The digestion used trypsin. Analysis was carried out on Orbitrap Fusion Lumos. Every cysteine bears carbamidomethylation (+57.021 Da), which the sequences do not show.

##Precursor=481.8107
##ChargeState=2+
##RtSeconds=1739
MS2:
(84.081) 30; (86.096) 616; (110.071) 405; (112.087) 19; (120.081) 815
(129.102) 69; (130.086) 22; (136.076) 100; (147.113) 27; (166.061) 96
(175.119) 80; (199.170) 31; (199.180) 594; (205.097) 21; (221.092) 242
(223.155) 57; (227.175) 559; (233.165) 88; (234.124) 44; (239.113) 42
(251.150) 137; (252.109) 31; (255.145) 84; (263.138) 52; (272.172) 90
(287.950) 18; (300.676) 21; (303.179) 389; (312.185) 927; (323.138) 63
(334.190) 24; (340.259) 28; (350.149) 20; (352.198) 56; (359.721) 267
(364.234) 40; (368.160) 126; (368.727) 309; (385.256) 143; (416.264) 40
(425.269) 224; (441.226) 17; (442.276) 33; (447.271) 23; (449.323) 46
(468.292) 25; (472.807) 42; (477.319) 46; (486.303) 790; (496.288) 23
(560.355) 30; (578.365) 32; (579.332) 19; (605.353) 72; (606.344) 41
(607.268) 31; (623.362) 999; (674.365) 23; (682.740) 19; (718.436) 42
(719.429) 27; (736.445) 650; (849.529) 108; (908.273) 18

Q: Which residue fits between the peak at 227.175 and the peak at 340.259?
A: Gap of 113.084 observed, consistent with residue mass 113.084 for leucine or isoleucine (L/I).

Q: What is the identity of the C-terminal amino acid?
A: Arginine, written R.

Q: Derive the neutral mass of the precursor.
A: Computed: 961.607 Da. Method: (m/z − 1.00728) × 2.

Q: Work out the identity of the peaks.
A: 86.096: immonium L/I, 110.071: immonium H, 112.087: immonium R-NH3, 175.119: y1, 199.180: a2, 223.155: int(IH-CO), 227.175: b2, 239.113: int(HT), 251.150: int(IH), 255.145: y2-NH3, 272.172: y2, 303.179: y5-H2O 2+, 312.185: y5 2+, 334.190: int(IHT-H2O), 340.259: b3, 352.198: int(IHT), 359.721: y6-H2O 2+, 364.234: int(LIH), 368.727: y6 2+, 385.256: y3, 416.264: y7-H2O 2+, 425.269: y7 2+, 449.323: a4, 468.292: y4-H2O, 472.807: prec-H2O 2+, 477.319: b4, 486.303: y4, 560.355: b5-H2O, 578.365: b5, 605.353: y5-H2O, 623.362: y5, 718.436: y6-H2O, 736.445: y6, 849.529: y7

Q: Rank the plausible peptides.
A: ILIHTLPR
Probability correct: 0.99

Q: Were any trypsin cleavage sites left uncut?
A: None were missed.